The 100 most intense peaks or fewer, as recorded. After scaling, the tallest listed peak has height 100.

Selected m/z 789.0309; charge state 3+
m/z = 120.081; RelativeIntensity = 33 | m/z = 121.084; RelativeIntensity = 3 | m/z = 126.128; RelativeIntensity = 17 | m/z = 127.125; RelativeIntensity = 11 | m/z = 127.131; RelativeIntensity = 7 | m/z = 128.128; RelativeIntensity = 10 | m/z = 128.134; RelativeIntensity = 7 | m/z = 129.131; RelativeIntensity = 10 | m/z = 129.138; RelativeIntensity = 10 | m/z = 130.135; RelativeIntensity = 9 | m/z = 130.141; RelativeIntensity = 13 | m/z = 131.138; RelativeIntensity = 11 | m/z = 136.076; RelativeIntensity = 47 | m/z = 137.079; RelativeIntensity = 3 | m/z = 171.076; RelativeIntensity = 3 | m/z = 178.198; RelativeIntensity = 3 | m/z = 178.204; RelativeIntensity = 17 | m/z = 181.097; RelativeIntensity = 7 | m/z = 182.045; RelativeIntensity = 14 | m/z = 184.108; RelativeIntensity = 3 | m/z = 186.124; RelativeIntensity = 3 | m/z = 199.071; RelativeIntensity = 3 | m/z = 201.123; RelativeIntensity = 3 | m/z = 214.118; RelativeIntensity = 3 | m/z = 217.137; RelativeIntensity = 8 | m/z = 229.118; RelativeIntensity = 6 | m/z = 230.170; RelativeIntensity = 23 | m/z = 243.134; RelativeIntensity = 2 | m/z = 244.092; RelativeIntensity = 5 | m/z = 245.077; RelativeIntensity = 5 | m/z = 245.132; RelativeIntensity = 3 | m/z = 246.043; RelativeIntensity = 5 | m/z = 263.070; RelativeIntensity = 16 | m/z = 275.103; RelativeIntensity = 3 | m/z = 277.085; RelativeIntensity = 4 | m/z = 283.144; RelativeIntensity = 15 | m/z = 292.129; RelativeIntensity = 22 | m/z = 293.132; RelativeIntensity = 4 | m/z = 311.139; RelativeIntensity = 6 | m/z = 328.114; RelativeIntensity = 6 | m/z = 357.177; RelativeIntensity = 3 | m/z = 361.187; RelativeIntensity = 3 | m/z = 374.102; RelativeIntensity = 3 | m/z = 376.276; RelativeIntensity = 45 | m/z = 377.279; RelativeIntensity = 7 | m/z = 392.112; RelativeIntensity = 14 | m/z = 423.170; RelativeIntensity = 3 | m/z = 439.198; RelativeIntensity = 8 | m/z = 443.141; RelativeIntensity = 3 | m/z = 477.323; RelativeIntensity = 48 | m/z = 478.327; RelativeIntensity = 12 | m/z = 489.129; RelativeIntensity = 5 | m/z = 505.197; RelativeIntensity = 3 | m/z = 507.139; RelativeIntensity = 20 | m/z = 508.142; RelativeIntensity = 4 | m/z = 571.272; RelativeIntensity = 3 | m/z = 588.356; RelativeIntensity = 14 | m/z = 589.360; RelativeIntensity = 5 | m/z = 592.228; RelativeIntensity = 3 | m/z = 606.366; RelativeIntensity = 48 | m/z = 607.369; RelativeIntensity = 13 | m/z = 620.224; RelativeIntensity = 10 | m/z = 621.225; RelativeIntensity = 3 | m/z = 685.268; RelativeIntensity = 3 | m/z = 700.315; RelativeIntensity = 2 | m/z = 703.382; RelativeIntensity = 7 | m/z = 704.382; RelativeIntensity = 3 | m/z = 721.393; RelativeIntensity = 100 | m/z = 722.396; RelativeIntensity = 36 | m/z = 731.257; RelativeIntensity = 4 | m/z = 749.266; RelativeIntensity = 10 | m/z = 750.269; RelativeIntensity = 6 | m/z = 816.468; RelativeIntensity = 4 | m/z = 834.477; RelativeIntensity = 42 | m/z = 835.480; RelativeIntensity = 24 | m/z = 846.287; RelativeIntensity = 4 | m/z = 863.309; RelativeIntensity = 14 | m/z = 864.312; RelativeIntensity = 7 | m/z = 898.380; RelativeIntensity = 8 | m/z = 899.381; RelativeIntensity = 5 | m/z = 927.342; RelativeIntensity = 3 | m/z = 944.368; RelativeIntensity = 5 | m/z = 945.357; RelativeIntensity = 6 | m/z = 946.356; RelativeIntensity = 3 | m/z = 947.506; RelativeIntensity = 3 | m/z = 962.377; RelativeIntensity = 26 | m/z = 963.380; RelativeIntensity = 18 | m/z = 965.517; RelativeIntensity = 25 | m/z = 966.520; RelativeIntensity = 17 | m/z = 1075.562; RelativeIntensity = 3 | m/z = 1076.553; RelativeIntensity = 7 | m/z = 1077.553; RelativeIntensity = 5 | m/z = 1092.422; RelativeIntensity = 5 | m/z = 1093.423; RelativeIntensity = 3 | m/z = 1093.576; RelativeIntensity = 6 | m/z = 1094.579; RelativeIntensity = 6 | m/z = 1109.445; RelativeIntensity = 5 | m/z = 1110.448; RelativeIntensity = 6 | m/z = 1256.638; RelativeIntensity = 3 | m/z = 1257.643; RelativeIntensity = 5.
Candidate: DM[Oxidation]EDLENVFYQMIDETK[TMT6plex] - 0.99
Modified residues: oxidation on M2 and a TMT 6/10/11-plex tag on K17
Elemental formula: C99[13C]4H158N21[15N]O37S2
Calculated monoisotopic mass: 2364.0704 Da
Mass error: +0.2 ppm
Cleavages seen: 15 of 16
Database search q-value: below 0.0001
Measured neutral mass: 2364.071 Da
Explained peaks: 376.28: y1 | 477.32: y2 | 606.37: y3 | 721.39: y4 | 834.48: y5 | 965.52: y6 | 1093.58: y7 | 1256.64: y8 | 263.07: b2 | 392.11: b3 | 507.14: b4 | 620.22: b5 | 749.27: b6 | 863.31: b7 | 962.38: b8 | 1109.45: b9 | 588.36: y3-18 | 703.38: y4-18 | 816.47: y5-18 | 947.51: y6-18 | 1075.56: y7-18 | 1076.55: y7-17 | 199.07: b2-64 | 328.11: b3-64 | 374.10: b3-18 | 443.14: b4-64 | 489.13: b4-18 | 685.27: b6-64 | 731.26: b6-18 | 846.29: b7-17 | 898.38: b8-64 | 944.37: b8-18 | 945.36: b8-17 | 1092.42: b9-17 | 592.23: a5 | 186.12: internal NV-28 | 201.12: internal DL-28 | 214.12: internal NV | 217.14: internal MI-28 | 229.12: internal DL | 243.13: internal LE | 244.09: internal EN | 245.08: internal ED | 245.13: internal MI | 277.09: internal M[Oxidation]E | 283.14: internal FY-28 | 292.13: internal YQ | 311.14: internal FY | 357.18: internal LEN | 361.19: internal NVF | 423.17: internal YQM | 439.20: internal FYQ | 505.20: internal M[Oxidation]EDL | 120.08: imm(F) | 136.08: imm(Y) | 230.17: tag ion | 126.13: reporter ion | 127.13: reporter ion | 127.13: reporter ion | 128.13: reporter ion | 128.13: reporter ion | 129.13: reporter ion | 129.14: reporter ion | 130.14: reporter ion | 130.14: reporter ion | 131.14: reporter ion | 121.08: imm(F) isotope | 137.08: imm(Y) isotope | 293.13: internal YQ isotope | 377.28: y1 isotope | 478.33: y2 isotope | 508.14: b4 isotope | 589.36: y3-18 isotope | 607.37: y3 isotope | 621.23: b5 isotope | 704.38: y4-18 isotope | 722.40: y4 isotope | 750.27: b6 isotope | 835.48: y5 isotope | 864.31: b7 isotope | 899.38: b8-64 isotope | 946.36: b8-17 isotope | 963.38: b8 isotope | 966.52: y6 isotope | 1077.55: y7-17 isotope | 1093.42: b9-17 isotope | 1094.58: y7 isotope | 1110.45: b9 isotope

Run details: The sample material stems from Mus musculus. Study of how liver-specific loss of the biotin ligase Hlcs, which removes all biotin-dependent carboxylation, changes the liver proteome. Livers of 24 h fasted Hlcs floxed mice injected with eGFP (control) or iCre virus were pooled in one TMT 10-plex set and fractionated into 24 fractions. The sample: run type: fraction series; material: liver; genotype: Hlcs floxed; time: 24 h fasted; tmt mix: eGFP-injected control and iCre-injected Hlcs liver knockout; fraction: 20. Cleaved with trypsin. Setup: Orbitrap Fusion Lumos, HCD.